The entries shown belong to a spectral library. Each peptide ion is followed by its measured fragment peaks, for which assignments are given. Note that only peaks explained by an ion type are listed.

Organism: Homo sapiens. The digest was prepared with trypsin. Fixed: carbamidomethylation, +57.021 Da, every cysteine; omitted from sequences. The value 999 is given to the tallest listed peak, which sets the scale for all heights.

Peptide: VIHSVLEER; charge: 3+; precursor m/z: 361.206
286.148 = 219 y2-18, 304.160 = 999 y2, 316.196 = 238 b6-18^2+, 324.164 = 254 internal-HSV, 350.214 = 333 b3,
419.233 = 330 b4-18, 433.205 = 658 y3, 435.230 = 209 y7^2+, 546.292 = 362 y4, 732.386 = 870 y6
Confidence: 99%